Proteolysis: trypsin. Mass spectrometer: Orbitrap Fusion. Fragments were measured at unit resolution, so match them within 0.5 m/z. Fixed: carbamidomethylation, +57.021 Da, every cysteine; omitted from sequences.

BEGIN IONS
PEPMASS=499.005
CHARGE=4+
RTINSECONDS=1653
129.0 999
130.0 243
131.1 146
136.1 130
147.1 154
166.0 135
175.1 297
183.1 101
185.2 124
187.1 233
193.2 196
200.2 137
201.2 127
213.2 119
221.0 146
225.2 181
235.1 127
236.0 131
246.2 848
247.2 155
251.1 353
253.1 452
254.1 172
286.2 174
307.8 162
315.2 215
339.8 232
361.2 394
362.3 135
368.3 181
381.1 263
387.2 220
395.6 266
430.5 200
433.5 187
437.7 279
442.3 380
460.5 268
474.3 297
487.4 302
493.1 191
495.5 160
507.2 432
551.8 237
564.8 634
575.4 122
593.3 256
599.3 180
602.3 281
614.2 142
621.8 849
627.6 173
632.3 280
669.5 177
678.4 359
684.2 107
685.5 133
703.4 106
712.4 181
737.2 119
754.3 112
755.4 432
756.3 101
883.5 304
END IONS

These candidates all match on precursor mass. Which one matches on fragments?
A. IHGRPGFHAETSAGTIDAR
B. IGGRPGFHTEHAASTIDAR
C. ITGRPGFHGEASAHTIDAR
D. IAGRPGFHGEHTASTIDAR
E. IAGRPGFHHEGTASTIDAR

Choice A (IHGRPGFHAETSAGTIDAR).

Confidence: 99%
Fragment matches: y(1) +R at 175.1, y(2) +A at 246.2, y(3) +D at 361.2, y(4) +I at 474.3, y(5) +T at 575.4, y(6) +G at 632.3, y(7) +A at 703.4, b(2) +IH at 251.1, b(9)^2+ at 487.4, b(10)^2+ +E at 551.8, b(11)^2+ +T at 602.3, y(3) M+1 at 362.3